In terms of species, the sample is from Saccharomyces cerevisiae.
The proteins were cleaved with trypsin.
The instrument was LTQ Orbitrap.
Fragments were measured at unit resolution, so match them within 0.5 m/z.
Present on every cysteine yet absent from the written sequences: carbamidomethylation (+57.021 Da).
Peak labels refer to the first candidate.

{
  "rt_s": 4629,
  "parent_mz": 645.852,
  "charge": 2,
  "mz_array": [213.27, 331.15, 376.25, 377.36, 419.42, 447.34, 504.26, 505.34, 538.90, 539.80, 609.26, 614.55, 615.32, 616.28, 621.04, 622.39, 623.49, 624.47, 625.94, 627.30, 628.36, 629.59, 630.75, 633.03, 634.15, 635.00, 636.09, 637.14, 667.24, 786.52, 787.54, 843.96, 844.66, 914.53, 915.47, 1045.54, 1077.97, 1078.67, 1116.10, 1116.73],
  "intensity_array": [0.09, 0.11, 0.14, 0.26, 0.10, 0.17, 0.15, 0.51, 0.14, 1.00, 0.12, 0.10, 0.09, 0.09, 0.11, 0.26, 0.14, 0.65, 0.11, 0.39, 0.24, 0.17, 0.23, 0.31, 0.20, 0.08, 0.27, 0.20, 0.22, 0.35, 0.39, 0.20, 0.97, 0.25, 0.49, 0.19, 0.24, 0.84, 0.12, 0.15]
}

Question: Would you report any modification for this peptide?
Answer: Yes, it bears a heavy SILAC label on R11.

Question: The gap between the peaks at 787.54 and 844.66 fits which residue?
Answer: The gap amounts to 57.12; the matching residue is glycine (G) at residue mass 57.02.

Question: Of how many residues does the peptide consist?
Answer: The peptide is 11 residues long.

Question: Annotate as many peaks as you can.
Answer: {"213.27": "b2", "376.25": "b3", "419.42": "a4", "447.34": "b4", "504.26": "b5", "539.80": "y9²⁺", "624.47": "y5", "667.24": "b6", "787.54": "y6", "844.66": "y7", "915.47": "y8", "1078.67": "y9"}

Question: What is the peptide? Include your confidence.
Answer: VIYAGYLQMAR(+6.02)
Assignment confidence: 0.99

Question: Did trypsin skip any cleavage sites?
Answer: The peptide contains none.

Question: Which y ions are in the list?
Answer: y5, y6, y7, y8 and y9.